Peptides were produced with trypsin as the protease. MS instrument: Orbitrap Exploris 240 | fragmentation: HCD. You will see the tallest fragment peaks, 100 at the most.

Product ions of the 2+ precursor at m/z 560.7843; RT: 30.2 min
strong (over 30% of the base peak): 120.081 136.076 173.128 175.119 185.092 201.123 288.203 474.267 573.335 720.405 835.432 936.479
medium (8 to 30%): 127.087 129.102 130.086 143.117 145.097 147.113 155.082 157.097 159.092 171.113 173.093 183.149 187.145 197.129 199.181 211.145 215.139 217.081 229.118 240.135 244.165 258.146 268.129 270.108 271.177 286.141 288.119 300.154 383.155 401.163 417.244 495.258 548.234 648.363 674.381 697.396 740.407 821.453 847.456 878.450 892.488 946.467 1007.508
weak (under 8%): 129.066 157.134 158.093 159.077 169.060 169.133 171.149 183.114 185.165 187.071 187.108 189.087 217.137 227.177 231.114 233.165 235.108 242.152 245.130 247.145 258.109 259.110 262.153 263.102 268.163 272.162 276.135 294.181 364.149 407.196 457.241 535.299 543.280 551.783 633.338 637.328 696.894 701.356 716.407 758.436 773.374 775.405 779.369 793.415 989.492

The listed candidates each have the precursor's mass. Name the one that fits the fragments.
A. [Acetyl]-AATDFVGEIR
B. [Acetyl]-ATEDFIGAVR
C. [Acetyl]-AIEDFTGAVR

A
The matched b and y ions number 13 for A, 3 for B and 3 for C.

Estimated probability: 99%
Annotation:
120.081 F immonium
145.097 internal AT-CO
155.082 internal AT-H2O
157.097 a(2)
158.093 y(1)-NH3
159.077 internal GE-CO
169.060 internal GE-H2O
173.093 internal AT
175.119 y(1)
185.092 b(2)
187.071 internal GE
189.087 internal TD-CO
217.081 internal TD
235.108 internal DF-CO
247.145 internal FV
258.146 a(3)
263.102 internal DF
268.129 b(3)-H2O
270.108 internal ATD-H2O
271.177 y(2)-NH3
286.141 b(3)
288.119 internal ATD
288.203 y(2)
300.154 internal GEI
364.149 internal TDF
383.155 b(4)-H2O
401.163 b(4)
417.244 y(3)
457.241 y(4)-NH3
474.267 y(4)
495.258 y(9)-H2O(2+)
548.234 b(5)
551.783 p-H2O(2+)
573.335 y(5)
720.405 y(6)
835.432 y(7)
936.479 y(8)
1007.508 y(9)